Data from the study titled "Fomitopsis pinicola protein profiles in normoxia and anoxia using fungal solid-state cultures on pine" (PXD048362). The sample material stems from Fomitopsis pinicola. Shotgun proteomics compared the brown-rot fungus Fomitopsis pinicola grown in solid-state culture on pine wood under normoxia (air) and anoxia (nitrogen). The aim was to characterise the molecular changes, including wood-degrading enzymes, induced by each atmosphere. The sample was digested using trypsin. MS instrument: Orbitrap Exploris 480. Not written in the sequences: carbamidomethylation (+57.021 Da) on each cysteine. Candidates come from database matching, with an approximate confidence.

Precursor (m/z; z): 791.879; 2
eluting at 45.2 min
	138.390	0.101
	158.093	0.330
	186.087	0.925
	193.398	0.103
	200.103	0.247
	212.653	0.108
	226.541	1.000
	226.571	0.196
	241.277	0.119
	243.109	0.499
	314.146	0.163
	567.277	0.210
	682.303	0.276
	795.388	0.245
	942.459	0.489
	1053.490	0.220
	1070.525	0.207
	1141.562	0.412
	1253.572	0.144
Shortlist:
1) NAGAQAQFLDEQYK [99%]
Mods: none
Calculated monoisotopic mass: 1581.7423 Da
Precursor neutral mass: 1581.743 Da
Ions assigned:
158.09	a2
186.09	b2
200.10	int. AQ
243.11	b3
314.15	b4
567.28	y4
682.30	y5
795.39	y6
942.46	y7
1053.49	y8-17
1070.53	y8
1141.56	y9